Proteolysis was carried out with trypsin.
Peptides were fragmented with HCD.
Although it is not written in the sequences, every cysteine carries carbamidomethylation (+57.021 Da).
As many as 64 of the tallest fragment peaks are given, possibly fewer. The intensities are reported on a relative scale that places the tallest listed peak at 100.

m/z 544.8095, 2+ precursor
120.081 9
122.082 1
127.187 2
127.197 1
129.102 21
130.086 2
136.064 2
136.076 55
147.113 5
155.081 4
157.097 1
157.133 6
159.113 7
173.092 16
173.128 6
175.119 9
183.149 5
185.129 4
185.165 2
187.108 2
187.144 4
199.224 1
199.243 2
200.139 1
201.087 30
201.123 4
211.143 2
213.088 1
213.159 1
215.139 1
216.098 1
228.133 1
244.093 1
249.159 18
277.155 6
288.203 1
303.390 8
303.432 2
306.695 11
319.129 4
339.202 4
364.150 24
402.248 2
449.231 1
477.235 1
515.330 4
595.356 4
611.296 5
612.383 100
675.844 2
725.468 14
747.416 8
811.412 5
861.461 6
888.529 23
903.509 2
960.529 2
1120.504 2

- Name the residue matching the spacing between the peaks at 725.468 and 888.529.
  Here the gap is 163.061, a match for tyrosine (Y) with its residue mass of 163.063.

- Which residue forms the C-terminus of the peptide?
  Arginine, symbol R.

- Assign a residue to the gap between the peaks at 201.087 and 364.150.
  The two peaks differ by 163.063; this matches tyrosine (Y), residue mass 163.063.

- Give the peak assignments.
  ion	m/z
y1+ +R	175.119
y3+ +QV	402.248
y4+ +I	515.330
y5+ +P	612.383
y5++	306.695
y6+ +L	725.468
y7+ +Y	888.529
b2+ +AE	201.087
b3+ +Y	364.150
b4+ +L	477.235
y5-NH3+	595.356
a2+	173.092
internal LP-CO	183.149
internal QV-CO	200.139
internal LP	211.143
internal QV	228.133
internal YL-CO	249.159
internal YL	277.155
internal PIQ	339.202
imm Y	136.076

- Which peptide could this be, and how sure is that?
  AEYLPIQVR
Match probability: 0.99
Also possible: none

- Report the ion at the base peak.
  The signal at m/z 612.383 is annotated y5+: the last 5 residues (PIQVR), charge 1+.

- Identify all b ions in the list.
  b2, b3 and b4.

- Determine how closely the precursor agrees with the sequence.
  Expected m/z 544.8086; deviation +1.7 ppm.

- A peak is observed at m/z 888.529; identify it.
  Identity of m/z 888.529: y7+ - the last 7 residues (YLPIQVR), charge 1+.